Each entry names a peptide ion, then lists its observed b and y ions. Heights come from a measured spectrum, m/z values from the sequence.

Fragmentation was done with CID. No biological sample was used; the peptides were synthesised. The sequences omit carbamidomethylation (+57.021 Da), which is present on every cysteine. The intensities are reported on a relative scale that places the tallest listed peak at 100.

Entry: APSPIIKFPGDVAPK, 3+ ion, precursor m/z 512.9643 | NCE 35
147.113	1	y1
158.105	1	y3++
169.097	4	b2
207.639	1	y4++
244.166	3	y2
256.129	6	b3
265.153	1	y5++
315.203	1	y3
353.182	1	b4
354.226	1	b7++
414.271	10	y4
415.724	11	y8++
466.266	1	b5
476.287	1	b9++
529.298	1	y5
536.313	17	y10++
562.311	3	b11++
579.350	3	b6
586.320	3	y6
592.856	9	y11++
611.845	1	b12++
641.382	100	y12++
647.364	2	b13++
683.372	16	y7
684.898	61	y13++
695.890	1	b14++
707.445	4	b7
733.424	10	y14++
830.441	7	y8
854.513	3	b8
951.566	1	b9
958.536	1	y9
1008.588	1	b10
1071.620	1	y10
1123.615	1	b11
1184.704	1	y11
1222.683	1	b12
1293.720	1	b13

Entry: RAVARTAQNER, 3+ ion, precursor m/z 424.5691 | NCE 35
175.119	44	y1
228.146	2	b2
277.680	19	b5++
304.162	9	y2
309.154	2	y5++
327.214	8	b3
328.204	20	b6++
359.678	2	y6++
363.722	11	b7++
398.251	20	b4
418.204	100	y3
427.751	3	b8++
473.247	5	y8++
484.773	35	b9++
522.781	16	y9++
546.263	15	y4
549.294	85	b10++
554.352	1	b5
558.299	80	y10++
617.300	12	y5
655.400	1	b6
718.348	9	y6
726.437	1	b7
945.486	1	y8

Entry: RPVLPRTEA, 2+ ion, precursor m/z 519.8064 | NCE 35
219.098	1	y2
254.161	4	b2
282.187	1	b5++
287.153	1	y5++
320.145	3	y3
343.695	1	y6++
353.230	2	b3
360.237	14	b6++
393.229	5	y7++
410.761	1	b7++
441.756	19	y8++
466.314	41	b4
475.283	100	b8++
476.246	8	y4
563.366	1	b5
573.299	9	y5
686.383	8	y6
719.468	1	b6
785.452	10	y7
820.515	1	b7
882.504	58	y8
949.558	1	b8

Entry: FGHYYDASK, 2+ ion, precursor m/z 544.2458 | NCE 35
205.097	1	b2
210.608	1	y4++
234.145	2	y2
253.113	1	b4++
292.140	1	y5++
305.182	16	y3
342.156	10	b3
373.671	1	y6++
392.158	1	b6++
420.209	2	y4
427.677	1	b7++
442.201	100	y7++
470.712	11	y8++
471.193	5	b8++
505.219	5	b4
583.272	14	y5
668.283	2	b5
746.336	32	y6
783.310	15	b6
854.347	3	b7
883.394	2	y7
940.416	1	y8
941.379	5	b8

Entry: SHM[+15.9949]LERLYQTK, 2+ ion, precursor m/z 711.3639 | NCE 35
225.098	30	b2
248.160	28	y2
326.687	2	y5++
372.134	12	b3
376.219	20	y3
442.226	2	b7++
469.259	1	y7++
485.218	8	b4
523.758	13	b8++
539.282	31	y4
587.787	79	b9++
599.318	36	y9++
614.260	27	b5
638.311	100	b10++
652.366	34	y5
667.848	41	y10++
770.361	20	b6
808.468	53	y6
883.445	28	b7
937.510	25	y7
1046.509	66	b8
1050.594	44	y8
1174.567	71	b9
1197.630	42	y9
1275.615	17	b10

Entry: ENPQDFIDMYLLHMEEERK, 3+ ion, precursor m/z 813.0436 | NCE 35
244.093	4	b2
281.153	1	y4++
303.214	2	y2
341.146	23	b3
411.195	4	y6++
432.257	2	y3
469.204	3	b4
479.724	9	y7++
536.266	6	y8++
584.231	2	b5
592.808	3	y9++
674.340	10	y10++
690.342	6	y5
731.299	4	b6
739.860	19	y11++
797.374	56	y12++
821.382	1	y6
844.384	4	b7
853.916	93	y13++
874.395	2	b14++
927.450	100	y14++
958.441	2	y7
959.411	2	b8
1048.993	12	y16++
1067.958	1	b17++
1071.525	1	y8
1090.451	1	b9
1146.009	2	b18++
1154.541	2	y18++
1184.609	1	y9
1253.514	1	b10
1347.673	1	y10
1366.598	1	b11
1478.713	1	y11
1479.682	2	b12

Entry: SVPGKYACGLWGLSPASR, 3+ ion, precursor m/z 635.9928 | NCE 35
187.108	3	b2
235.142	1	b5++
259.140	1	y5++
262.151	1	y2
284.160	2	b3
316.674	1	b6++
333.188	2	y3
341.182	1	b4
430.241	28	y4
432.208	2	b8++
437.233	15	y8++
493.775	3	y9++
517.260	50	b10++
517.273	50	y5
522.285	5	y10++
602.301	10	y11++
610.300	44	b11++
630.357	13	y6
632.340	1	b6
687.378	35	y7
695.353	39	b13++
703.377	1	b7
719.351	1	y13++
738.869	34	b14++
783.398	2	y14++
787.395	1	b15++
811.909	2	y15++
822.914	2	b16++
860.435	100	y16++
863.408	1	b8
866.430	1	b17++
873.458	12	y8
920.429	2	b9
986.542	1	y9
1033.514	13	b10
1043.563	1	y10
1203.594	1	y11
1219.593	1	b11
1276.614	1	b12

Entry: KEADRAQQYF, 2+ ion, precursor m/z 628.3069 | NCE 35
258.145	3	b2
329.150	20	y2
329.182	20	b3
336.177	1	b6++
400.206	7	b7++
444.209	16	b4
457.208	4	y3
464.220	33	y7++
464.236	33	b8++
499.738	1	y8++
545.767	100	b9++
564.259	2	y9++
585.267	2	y4
600.310	10	b5
656.304	1	y5
671.347	11	b6
799.406	29	b7
812.405	25	y6
927.432	33	y7
927.464	33	b8
998.469	30	y8
1090.528	2	b9
1127.512	34	y9

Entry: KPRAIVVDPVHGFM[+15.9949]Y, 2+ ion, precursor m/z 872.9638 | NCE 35
329.117	2	y2
382.256	1	b3
440.274	1	b8++
453.293	1	b4
476.185	3	y3
491.210	1	y8++
533.206	3	y4
538.335	12	b10++
566.377	5	b5
590.279	1	y10++
606.864	15	b11++
635.375	10	b12++
646.821	1	y11++
665.446	8	b6
670.265	39	y5
682.339	1	y12++
708.909	28	b13++
760.390	16	y13++
764.514	21	b7
769.334	3	y6
782.427	34	b14++
808.916	6	y14++
866.387	46	y7
879.541	100	b8
976.594	1	b9
981.413	13	y8
1075.662	31	b10
1080.482	4	y9
1179.550	3	y10
1212.721	19	b11
1269.743	3	b12
1292.634	1	y11
1363.672	3	y12
1416.811	2	b13
1519.773	1	y13
1563.846	1	b14
1616.825	1	y14

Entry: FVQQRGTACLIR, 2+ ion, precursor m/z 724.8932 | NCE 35
247.144	4	b2
288.203	5	y2
367.205	1	y6++
375.203	6	b3
401.287	8	y3
409.219	2	b7++
444.738	3	b8++
473.766	2	y8++
503.261	3	b4
524.753	10	b9++
537.795	7	y9++
561.318	8	y4
581.295	6	b10++
601.825	4	y10++
632.355	16	y5
651.359	6	y11++
659.362	26	b5
716.384	100	b6
733.403	5	y6
790.424	62	y7
817.432	4	b7
888.469	10	b8
946.525	1	y8
1048.499	12	b9
1074.584	1	y9
1161.583	19	b10
1202.642	1	y10
1274.667	42	b11
1301.711	1	y11

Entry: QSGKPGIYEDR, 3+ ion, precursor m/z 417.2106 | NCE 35
175.119	18	y1
201.111	3	b4++
210.098	2	y3++
216.098	2	b2
273.119	3	b3
290.146	27	y2
291.630	94	y4++
334.690	2	b7++
348.172	3	y5++
376.682	1	y6++
401.214	9	b4
416.222	1	b8++
419.188	3	y3
425.209	100	y7++
480.743	4	b9++
489.256	4	y8++
517.767	43	y9++
538.256	29	b10++
555.289	1	b6
561.283	18	y10++
582.252	66	y4
668.373	1	b7
695.336	2	y5
752.357	1	y6
831.436	1	b8
849.410	1	y7